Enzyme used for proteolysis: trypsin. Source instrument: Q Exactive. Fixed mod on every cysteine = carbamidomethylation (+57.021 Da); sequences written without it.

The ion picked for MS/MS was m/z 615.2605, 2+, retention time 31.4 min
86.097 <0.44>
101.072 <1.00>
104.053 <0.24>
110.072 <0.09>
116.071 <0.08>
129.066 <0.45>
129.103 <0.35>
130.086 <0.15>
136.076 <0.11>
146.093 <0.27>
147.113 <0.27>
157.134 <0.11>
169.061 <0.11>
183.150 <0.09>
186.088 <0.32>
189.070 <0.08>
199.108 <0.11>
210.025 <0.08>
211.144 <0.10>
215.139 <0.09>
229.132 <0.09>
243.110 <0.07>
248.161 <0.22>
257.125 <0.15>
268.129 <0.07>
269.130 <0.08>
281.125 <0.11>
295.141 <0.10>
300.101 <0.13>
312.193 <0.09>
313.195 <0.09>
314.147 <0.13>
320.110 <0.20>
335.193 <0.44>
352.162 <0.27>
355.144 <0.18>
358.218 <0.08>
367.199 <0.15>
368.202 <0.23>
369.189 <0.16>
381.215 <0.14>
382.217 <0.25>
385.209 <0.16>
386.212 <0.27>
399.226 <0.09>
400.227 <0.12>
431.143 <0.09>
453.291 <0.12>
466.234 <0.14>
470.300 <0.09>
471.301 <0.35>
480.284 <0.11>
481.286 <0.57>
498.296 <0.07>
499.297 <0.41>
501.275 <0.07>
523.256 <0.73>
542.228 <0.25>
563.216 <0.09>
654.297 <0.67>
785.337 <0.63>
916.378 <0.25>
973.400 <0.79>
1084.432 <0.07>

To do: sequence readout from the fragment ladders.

The 2+ precursor ion, m/z 615.2605, has neutral mass 1228.506 Da.

y series, reading in from the C-terminus, initial value water plus a proton (19.018):
y1 147.113: +128.095 = K
y2 248.161: +101.048 = T
y3 335.193: +87.032 = S
y4 466.234: +131.041 = M
y5 523.256: +57.022 = G
y6 654.297: +131.041 = M
y7 785.337: +131.040 = M
y8 916.378: +131.041 = M
y9 973.400: +57.022 = G
Taking the last y ion from MH+ leaves 256.11 = perhaps Q + Q

b-ion ladder, read starting at the N-terminus, from a single proton (1.007):
b ion 129.066: +128.059 = a gap, perhaps Q, or A + G
b ion 257.125: +128.059 = Q
b ion 314.147: +57.022 = G

What the steps support is {128.059}QGMMMGMSTK; they leave the rest open.

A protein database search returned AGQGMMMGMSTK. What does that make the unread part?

128.059 Da is AG, whose residues add up to 128.059.
Total: 1228.507 Da calculated, 1228.506 Da from the precursor.

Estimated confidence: 99%
Peak annotations: 147.113: y1; 248.161: y2; 335.193: y3; 466.234: y4; 523.256: y5; 654.297: y6; 785.337: y7; 916.378: y8; 973.400: y9; 129.066: b2; 257.125: b3; 314.147: b4; 129.103: y1-H2O; 130.086: y1-NH3; 1084.432: y10-NH3; 542.228: y10-H2O^2; 101.072: a2; 229.132: a3; 186.088: GQ internal; 189.070: GM internal; 243.110: GQG internal; 320.110: GMM internal; 104.053: Imm-M